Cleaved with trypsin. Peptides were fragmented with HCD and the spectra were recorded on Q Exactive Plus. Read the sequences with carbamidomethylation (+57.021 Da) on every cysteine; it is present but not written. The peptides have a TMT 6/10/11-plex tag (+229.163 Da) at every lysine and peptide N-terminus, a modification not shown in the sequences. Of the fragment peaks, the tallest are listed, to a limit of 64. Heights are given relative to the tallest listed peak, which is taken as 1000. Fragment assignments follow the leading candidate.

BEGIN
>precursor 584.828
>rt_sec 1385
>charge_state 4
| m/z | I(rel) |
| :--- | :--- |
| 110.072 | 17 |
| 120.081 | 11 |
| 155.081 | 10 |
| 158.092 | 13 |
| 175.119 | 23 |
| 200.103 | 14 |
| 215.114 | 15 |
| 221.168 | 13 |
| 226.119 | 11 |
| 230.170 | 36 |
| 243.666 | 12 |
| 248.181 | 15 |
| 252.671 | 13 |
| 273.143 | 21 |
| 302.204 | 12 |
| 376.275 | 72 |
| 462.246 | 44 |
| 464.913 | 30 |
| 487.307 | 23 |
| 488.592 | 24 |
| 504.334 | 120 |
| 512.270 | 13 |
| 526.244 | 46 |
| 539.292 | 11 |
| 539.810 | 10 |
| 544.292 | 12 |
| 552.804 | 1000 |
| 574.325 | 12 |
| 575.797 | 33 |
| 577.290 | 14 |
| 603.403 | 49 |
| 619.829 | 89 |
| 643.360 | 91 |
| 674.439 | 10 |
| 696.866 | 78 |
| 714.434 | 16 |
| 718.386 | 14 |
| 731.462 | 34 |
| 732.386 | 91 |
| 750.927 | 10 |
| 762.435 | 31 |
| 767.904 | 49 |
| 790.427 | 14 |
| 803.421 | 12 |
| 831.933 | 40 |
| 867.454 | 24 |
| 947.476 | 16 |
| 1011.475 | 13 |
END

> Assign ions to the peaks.
mz,ion
376.275,y(1) +K
504.334,y(2) +Q
252.671,y(2)++
603.403,y(3) +V
302.204,y(3)++
674.439,y(4) +A
731.462,y(5) +G
539.810,b(9)++
619.829,b(10)++ +C
696.866,b(12)++ +PG
732.386,b(13)++ +A
767.904,b(14)++ +A
803.421,b(15)++ +A
831.933,b(16)++ +G
867.454,b(17)++ +A
487.307,y(2)-NH3
714.434,y(5)-NH3
200.103,internal GAA
226.119,internal PAG
230.170,tag ion

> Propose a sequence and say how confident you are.
IERPAPAGGCPGAAAGAVQK
Confidence: 0.99

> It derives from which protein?
4Fe-4S ferredoxin (E8L03_12235, A0ABX6NM54), residues 100 to 119; the same sequence is also encoded elsewhere (other genes: 1).

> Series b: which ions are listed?
b9, b10, b12, b13, b14, b15, b16 and b17.

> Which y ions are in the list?
y1, y2, y3, y4 and y5.